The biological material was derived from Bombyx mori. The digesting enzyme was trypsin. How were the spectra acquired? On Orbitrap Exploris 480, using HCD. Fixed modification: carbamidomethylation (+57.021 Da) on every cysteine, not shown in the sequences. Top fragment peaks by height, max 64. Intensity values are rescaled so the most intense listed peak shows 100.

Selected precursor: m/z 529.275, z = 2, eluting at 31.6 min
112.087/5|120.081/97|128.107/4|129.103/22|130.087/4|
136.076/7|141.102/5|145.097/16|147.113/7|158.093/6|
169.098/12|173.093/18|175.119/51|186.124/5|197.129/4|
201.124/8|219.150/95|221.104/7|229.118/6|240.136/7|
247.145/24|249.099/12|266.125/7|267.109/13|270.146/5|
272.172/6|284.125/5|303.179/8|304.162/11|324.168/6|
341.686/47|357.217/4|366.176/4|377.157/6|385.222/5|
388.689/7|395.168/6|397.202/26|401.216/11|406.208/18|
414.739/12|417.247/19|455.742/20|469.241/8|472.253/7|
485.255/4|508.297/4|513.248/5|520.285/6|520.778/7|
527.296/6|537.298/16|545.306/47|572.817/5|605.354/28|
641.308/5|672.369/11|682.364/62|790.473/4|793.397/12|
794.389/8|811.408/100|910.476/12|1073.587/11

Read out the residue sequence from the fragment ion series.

With m/z 529.275 and charge 2+, the precursor has a neutral mass of 1056.535 Da.

Reading the y ions from the C-terminus, with water plus a proton (19.018) as the start:
y1 175.119: +156.101 = R
y2 304.162: +129.043 = E
y3 417.247: +113.085 = L/I
y4 545.306: +128.059 = Q
y5 682.364: +137.058 = H
y6 811.408: +129.044 = E
y7 910.476: +99.068 = V
Interval from the last y ion to the full peptide (MH+): 147.07 = F

b ions, from the N-terminus, starting at a proton (1.007):
b2 247.145: +246.138 = a gap that could be F + V
b4 513.248: +266.103 = a gap that could be E + H
b5 641.308: +128.060 = Q
Subtract the last b ion from the whole peptide (MH+, less water): 398.22 = a gap of unknown composition

So the match is FVEHQIER, and its mass works out to 1056.535 Da. The steps do not tell L from I, so the letters chosen there are not shown by the ladders.

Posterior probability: 99%
Peak identities: 811.41 is y6 | 120.08 is immonium F | 219.15 is a2 | 682.36 is y5 | 175.12 is y1 | 545.31 is y4 | 341.69 is y5^2 | 397.20 is y6-H2O^2 | 247.15 is b2 | 455.74 is y7^2 | 417.25 is y3 | 406.21 is y6^2 | 267.11 is int(EH) | 910.48 is y7 | 793.40 is y6-H2O | 249.10 is int(EH-H2O) | 304.16 is y2 | 201.12 is int(VE-CO) | 266.13 is int(HQ) | 527.30 is y4-H2O | 395.17 is int(EHQ) | 377.16 is int(EHQ-H2O) | 158.09 is y1-NH3 | 229.12 is int(VE) | 641.31 is b5 | 513.25 is b4 | 112.09 is immonium R-NH3 | 366.18 is int(VEH) | 485.26 is a4